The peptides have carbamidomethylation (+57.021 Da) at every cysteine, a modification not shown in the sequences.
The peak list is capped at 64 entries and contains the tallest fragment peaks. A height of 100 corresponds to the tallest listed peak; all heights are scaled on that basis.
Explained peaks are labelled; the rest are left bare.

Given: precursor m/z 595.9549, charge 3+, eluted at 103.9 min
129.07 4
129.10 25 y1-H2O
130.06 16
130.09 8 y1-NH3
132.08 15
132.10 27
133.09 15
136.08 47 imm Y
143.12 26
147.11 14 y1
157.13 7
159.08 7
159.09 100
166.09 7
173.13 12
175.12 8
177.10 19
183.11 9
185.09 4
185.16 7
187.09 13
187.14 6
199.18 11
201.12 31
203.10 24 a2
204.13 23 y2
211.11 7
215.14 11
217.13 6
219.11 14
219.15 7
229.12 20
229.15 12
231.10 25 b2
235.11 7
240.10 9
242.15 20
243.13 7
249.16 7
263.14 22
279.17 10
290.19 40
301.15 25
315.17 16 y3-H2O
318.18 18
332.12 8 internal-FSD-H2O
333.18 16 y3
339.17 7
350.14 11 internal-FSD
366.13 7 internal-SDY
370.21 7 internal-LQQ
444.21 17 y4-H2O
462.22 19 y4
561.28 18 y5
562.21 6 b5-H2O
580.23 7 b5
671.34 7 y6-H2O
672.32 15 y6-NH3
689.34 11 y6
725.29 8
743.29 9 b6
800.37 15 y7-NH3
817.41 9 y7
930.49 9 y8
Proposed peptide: TEFSDYILQQVEEGK (0.99)
PTMs: none
Calculated monoisotopic mass: 1784.8469 Da
Bonds covered: 11 of 14
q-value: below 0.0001
Protein: peptidylprolyl isomerase (fkbp9, Q6DBZ1)
Residues: 504-518
Protein's organism: Danio rerio

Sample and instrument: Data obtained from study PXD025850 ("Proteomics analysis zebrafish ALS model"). The sample comes from Danio rerio. The sample: material: whole larvae; time: 6 days post fertilization. The peptides come from proteins digested with trypsin. The instrument used was Q Exactive.